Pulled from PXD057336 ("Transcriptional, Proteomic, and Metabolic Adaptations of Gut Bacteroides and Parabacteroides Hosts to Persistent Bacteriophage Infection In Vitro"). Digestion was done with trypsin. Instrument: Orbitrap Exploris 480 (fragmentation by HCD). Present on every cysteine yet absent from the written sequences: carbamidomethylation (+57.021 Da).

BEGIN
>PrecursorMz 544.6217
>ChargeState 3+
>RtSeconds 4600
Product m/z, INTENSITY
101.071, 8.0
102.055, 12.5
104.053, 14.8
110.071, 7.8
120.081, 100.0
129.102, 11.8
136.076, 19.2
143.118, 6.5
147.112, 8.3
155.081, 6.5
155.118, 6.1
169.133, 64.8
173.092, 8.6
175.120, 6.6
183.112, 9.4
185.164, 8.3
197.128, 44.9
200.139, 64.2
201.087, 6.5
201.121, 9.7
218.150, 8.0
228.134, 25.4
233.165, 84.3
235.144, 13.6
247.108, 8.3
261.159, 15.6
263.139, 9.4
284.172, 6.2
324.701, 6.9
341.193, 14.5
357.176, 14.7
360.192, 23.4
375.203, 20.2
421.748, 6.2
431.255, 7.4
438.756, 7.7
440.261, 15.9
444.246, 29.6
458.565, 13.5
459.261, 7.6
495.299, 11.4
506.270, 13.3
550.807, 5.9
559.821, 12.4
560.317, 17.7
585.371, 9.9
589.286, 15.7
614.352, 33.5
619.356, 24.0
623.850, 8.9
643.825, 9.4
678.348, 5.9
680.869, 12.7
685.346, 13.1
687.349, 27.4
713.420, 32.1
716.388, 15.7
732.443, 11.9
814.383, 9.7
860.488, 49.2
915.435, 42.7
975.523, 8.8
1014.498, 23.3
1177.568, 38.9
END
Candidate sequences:
1. EAANQELLDFVARR: near certain, 99%
Chemical formula: C70H114N22O23
Theoretical neutral mass: 1630.8427 Da
Mass error: +0.3 ppm
Intensity explained: 18%
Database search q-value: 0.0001
Measured neutral mass: 1630.843 Da
Annotation: imm. Q = 101.071 | a1 = 102.055 | imm. F = 120.081 | a2 = 173.092 | y1 = 175.120 | b2 = 201.087 | y5²⁺ = 324.701 | y7²⁺ = 438.756 | y8²⁺ = 495.299 | y9²⁺ = 559.821 | y10²⁺ = 623.850 | y11²⁺ = 680.869 | y12²⁺ = 716.388
Looks chimeric with: FIPVYVTENMVGHK/3 at m/z 545.29, with y1 = 147.112 | b2 = 261.159 | y2 = 284.172 | y3 = 341.193 | y4 = 440.261 | y6 = 685.346 | y8 = 915.435 | y9 = 1014.498 | y10 = 1177.568